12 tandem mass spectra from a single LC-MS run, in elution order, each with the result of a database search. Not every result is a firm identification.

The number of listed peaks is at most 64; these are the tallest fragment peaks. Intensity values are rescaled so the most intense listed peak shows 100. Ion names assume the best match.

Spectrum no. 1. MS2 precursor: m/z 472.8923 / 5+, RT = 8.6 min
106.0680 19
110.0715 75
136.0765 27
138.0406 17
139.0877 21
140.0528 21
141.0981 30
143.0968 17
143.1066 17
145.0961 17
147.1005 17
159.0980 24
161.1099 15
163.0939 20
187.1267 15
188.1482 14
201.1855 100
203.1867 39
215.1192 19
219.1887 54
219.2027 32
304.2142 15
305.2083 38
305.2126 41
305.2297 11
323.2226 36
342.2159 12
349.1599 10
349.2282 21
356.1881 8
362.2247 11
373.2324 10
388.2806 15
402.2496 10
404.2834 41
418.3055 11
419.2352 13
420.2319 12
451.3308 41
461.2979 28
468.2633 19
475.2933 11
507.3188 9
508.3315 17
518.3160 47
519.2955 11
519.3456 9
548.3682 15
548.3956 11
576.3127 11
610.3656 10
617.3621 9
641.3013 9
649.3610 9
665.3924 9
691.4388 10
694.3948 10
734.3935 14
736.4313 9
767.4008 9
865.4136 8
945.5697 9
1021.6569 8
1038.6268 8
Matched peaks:
y2	548.3682
b1	404.2834
b2	518.3160
b3	665.3924
b4	736.4313
tag ion	305.2126
Putative IDs: {"[iTRAQ8plex]-VNFADK[iTRAQ8plex]PK[iTRAQ8plex]PK[iTRAQ8plex]": "40%"}
Measured neutral mass: 2359.425 Da

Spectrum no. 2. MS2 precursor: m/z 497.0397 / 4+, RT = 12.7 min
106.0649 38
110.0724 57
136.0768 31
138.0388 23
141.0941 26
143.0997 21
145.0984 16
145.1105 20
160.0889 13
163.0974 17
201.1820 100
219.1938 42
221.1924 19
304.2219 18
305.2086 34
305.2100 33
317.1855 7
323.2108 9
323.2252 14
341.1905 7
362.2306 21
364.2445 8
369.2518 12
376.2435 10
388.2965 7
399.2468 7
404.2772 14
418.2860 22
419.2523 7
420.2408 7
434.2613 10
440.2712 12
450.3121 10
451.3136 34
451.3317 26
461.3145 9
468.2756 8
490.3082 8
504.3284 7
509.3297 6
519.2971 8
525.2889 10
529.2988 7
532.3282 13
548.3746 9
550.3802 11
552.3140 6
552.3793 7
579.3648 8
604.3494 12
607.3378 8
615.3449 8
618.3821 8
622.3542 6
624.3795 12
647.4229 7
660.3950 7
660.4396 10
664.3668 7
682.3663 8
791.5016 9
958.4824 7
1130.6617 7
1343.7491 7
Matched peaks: nothing assigned
Putative IDs: no reliable match
Measured neutral mass: 1984.130 Da

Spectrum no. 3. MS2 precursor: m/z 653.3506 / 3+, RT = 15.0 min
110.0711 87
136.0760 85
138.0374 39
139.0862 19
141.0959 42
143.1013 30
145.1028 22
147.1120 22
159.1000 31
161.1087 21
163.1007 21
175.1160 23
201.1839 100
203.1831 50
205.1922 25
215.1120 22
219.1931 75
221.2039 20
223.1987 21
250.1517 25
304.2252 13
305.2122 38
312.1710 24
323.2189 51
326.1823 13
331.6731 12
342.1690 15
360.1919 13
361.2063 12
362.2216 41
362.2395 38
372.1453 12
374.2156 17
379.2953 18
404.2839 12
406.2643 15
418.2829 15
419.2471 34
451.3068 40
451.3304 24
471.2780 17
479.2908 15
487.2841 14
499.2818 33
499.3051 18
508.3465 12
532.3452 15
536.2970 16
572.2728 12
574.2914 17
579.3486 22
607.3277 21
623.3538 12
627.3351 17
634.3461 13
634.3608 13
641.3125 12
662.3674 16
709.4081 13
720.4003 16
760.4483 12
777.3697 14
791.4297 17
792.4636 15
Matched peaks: nothing assigned
Putative IDs: none found
Measured neutral mass: 1957.030 Da

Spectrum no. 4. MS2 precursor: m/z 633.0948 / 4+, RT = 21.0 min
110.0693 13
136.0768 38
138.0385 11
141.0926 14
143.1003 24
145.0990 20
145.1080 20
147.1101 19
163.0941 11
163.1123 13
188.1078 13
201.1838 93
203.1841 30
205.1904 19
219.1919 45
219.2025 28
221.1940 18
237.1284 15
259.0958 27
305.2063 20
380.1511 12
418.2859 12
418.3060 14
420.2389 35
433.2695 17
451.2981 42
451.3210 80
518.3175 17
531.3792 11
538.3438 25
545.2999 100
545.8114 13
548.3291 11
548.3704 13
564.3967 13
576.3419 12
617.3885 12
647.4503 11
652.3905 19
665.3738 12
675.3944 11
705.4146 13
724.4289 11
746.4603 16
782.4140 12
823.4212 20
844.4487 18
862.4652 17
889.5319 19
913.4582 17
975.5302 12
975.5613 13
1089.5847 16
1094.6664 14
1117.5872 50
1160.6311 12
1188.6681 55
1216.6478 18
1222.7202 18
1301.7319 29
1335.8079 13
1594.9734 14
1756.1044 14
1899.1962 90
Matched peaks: nothing assigned
Putative IDs: no confident match
Measured neutral mass: 2528.350 Da

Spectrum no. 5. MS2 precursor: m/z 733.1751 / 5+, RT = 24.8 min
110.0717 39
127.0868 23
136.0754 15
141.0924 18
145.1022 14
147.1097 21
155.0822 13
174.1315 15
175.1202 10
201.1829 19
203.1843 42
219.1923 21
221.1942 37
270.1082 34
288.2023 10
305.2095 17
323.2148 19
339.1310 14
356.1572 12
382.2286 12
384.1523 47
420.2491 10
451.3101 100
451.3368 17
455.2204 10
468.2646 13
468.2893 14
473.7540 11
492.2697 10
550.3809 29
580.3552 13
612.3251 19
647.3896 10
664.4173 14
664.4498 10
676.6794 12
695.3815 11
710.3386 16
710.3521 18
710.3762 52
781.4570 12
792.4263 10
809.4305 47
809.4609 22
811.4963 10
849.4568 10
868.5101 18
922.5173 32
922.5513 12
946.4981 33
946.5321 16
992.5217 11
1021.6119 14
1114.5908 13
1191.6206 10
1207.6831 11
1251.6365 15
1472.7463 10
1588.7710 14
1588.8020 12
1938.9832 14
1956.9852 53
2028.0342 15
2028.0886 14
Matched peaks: nothing assigned
Putative IDs: not identified
Measured neutral mass: 3660.839 Da

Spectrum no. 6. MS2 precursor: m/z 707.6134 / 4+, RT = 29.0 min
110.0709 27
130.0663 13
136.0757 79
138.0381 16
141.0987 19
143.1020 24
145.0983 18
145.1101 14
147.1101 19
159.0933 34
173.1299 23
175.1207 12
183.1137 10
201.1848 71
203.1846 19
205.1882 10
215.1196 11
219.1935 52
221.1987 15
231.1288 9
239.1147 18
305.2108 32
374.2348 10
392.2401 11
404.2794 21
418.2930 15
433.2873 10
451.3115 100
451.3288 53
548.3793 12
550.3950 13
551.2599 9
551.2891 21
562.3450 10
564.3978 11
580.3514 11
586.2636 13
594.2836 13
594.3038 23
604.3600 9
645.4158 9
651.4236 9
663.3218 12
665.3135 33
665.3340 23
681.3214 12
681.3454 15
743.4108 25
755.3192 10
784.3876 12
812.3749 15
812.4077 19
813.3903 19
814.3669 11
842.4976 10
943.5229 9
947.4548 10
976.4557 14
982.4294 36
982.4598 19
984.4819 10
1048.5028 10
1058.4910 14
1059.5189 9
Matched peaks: nothing assigned
Putative IDs: unassigned
Measured neutral mass: 2826.424 Da

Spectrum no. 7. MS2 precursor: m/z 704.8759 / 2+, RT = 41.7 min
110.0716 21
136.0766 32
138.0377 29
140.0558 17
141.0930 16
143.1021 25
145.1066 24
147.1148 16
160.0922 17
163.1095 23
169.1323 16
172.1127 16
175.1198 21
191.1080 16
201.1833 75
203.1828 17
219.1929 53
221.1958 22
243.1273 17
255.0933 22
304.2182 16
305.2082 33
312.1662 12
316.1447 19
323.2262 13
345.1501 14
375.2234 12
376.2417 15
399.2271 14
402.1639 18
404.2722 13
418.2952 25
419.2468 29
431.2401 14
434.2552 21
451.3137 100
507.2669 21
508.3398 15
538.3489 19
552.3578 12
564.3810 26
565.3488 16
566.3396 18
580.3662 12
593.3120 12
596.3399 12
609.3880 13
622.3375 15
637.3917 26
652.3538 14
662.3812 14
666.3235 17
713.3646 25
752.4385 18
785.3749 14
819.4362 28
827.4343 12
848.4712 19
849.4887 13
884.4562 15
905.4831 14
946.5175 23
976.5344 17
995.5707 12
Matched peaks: nothing assigned
Putative IDs: none found
Measured neutral mass: 1407.737 Da

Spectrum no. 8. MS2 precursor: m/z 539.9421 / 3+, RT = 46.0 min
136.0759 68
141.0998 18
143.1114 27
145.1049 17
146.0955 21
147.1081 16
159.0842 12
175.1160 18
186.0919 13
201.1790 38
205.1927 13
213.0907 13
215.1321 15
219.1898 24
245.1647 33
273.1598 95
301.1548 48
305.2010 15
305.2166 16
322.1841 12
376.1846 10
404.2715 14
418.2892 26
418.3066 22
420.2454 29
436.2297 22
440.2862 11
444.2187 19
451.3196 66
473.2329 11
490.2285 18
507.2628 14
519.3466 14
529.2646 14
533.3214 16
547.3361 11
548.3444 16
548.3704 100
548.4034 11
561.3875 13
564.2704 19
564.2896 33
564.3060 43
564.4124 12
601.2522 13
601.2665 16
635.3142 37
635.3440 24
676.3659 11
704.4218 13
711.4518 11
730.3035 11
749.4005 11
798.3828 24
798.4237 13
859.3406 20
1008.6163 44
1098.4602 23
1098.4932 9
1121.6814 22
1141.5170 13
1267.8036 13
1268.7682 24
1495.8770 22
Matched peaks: nothing assigned
Putative IDs: no peptide assigned
Measured neutral mass: 1616.804 Da

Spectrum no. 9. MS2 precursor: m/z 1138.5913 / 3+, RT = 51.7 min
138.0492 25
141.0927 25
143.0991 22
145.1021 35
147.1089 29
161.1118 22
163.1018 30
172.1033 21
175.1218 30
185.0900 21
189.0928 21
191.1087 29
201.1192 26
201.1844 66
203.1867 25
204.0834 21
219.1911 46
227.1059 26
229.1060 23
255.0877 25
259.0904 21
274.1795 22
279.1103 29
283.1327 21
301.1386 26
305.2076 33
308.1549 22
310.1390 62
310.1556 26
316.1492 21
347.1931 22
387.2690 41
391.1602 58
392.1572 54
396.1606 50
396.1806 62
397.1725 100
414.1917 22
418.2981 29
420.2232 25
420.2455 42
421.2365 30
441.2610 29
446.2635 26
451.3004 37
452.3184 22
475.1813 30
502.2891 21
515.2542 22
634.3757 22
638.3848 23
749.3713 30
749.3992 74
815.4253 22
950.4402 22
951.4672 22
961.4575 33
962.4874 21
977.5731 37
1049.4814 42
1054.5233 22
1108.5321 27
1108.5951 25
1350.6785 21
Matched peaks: nothing assigned
Putative IDs: unassigned
Measured neutral mass: 3412.752 Da

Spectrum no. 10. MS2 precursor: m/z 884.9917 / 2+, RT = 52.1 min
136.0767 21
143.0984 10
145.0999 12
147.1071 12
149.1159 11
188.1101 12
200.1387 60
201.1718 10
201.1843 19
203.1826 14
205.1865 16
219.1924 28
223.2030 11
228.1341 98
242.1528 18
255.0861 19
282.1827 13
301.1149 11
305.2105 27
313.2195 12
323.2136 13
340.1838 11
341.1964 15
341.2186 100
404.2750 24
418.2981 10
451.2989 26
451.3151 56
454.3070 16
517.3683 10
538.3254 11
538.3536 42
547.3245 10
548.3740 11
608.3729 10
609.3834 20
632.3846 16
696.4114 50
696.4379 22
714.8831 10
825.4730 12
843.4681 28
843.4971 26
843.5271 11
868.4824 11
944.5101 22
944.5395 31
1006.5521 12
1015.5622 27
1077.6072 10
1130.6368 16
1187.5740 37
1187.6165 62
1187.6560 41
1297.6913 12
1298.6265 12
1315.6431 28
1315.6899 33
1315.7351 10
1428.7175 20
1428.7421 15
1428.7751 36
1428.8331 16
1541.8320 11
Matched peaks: nothing assigned
Putative IDs: no reliable match
Measured neutral mass: 1767.969 Da

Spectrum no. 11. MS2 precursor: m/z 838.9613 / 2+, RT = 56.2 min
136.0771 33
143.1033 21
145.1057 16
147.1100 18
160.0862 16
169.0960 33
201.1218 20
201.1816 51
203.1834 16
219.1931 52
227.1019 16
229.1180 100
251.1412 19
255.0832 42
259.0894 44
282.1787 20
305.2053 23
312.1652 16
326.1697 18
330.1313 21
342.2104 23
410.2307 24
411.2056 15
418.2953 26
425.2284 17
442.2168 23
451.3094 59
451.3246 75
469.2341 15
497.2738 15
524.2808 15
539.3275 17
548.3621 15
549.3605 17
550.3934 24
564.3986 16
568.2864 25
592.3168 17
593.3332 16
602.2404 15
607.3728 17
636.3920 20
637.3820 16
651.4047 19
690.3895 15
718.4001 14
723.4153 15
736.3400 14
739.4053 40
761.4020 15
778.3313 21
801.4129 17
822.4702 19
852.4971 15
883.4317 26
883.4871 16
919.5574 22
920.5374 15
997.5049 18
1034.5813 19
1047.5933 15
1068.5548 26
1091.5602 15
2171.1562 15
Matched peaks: nothing assigned
Putative IDs: unknown
Measured neutral mass: 1675.908 Da

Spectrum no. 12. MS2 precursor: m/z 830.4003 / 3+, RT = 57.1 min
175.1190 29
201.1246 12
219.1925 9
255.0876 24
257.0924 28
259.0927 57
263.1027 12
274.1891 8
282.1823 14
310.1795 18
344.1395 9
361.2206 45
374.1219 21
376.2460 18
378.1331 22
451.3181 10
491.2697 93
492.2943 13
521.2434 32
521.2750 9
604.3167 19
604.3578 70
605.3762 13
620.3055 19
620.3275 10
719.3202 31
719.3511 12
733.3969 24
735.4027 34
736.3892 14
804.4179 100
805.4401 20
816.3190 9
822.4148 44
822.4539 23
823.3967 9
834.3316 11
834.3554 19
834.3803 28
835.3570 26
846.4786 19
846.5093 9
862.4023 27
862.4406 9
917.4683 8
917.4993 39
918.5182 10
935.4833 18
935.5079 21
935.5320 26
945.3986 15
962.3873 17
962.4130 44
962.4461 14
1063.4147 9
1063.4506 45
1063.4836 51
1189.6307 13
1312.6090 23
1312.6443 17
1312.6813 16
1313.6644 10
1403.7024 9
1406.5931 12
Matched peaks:
y1	175.1190
y2	274.1891
y3	361.2206
y5	604.3167
y6	719.3202
y7	834.3554
y8	962.4130
y9	1063.4506
y12	1406.5931
b1	376.2460
b2	491.2697
b3	604.3578
b4	735.4027
b6	935.5079
b9	1312.6443
y8-NH3	945.3986
b5-H2O	804.4179
b6-H2O	917.4993
internal SI	201.1246
internal FD	263.1027
y7 M+1	835.3570
Putative IDs: {"[iTRAQ8plex]-ADIMSIFDDLTQDDQDSVR selected as M+1": "90%"}
Measured neutral mass: 2488.179 Da (M+1 peak)

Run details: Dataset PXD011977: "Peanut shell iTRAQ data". Biological source: Arachis hypogaea. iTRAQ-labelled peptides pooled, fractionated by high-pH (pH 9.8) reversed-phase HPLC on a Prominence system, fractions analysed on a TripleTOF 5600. Sample conditions: run type: fraction series; material: shell; extract: high-pH reversed-phase peptide fraction; itraq channels: mixed treatment conditions. Protease used: trypsin. Acquired on TripleTOF 5600.